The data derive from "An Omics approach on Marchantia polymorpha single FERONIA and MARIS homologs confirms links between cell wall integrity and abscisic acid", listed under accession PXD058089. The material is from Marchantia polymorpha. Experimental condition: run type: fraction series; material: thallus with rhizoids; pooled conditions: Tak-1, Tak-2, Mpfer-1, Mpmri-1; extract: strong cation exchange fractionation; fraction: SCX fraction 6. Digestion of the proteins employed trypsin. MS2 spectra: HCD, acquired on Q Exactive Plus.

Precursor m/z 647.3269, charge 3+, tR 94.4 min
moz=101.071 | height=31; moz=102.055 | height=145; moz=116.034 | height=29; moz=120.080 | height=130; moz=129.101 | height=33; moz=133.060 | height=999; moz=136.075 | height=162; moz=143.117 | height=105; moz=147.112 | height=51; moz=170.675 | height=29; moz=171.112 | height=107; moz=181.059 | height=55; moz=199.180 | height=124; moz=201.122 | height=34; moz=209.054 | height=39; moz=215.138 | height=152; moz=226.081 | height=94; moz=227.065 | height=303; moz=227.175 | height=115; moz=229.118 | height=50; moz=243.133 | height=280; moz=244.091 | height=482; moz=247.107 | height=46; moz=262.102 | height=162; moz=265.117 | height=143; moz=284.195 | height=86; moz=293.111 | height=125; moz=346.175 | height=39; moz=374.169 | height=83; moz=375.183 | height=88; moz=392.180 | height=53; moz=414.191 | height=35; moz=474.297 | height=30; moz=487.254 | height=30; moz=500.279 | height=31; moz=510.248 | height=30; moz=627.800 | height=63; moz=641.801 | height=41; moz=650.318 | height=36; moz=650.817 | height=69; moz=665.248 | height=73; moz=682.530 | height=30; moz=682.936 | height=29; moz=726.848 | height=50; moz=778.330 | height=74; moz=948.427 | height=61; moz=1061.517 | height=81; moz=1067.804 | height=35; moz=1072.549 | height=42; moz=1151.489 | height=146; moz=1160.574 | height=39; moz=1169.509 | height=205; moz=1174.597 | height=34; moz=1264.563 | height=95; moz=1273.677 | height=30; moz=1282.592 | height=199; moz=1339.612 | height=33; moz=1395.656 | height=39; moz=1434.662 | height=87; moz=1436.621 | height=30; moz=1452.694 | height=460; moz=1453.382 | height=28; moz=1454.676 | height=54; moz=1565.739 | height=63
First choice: EYVLYRDDDILGILEN
Estimated confidence: very strong
Modified residues: none; Monoisotopic mass: 1938.9575 Da; Mass error: +0.7 ppm; Bonds covered: 9 of 15; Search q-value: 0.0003; Protein: Protein groES (AXG93_3016s1000, A0A176WBN8); Location: 84-99; Species: Marchantia polymorpha; Measured neutral mass: 1938.959 Da; Order not shown by the fragments: E1-Y2, L4-D9
Explained peaks: 133.06 y1; 244.09 y2-H2O; 1452.69 b12; 243.13 int. LE; 1169.51 b9; 1282.59 b10; 262.10 y2; 136.08 imm Y; 215.14 int. LE-CO; 1151.49 b9-H2O; 102.06 a1; 265.12 a2; 293.11 b2; 199.18 int. IL-CO; 227.18 int. IL; 171.11 int. LG; 143.12 int. LG-CO; 1264.56 b10-H2O; 375.18 y3; 1434.66 b12-H2O; 284.20 int. ILG; 374.17 b3-H2O; 392.18 b3; 229.12 int. DI; 726.85 b12^2+; 641.80 b10^2+; 1395.66 b11; 650.32 b5-H2O; 201.12 int. DI-CO; 487.25 b4-H2O; 116.03 y1-NH3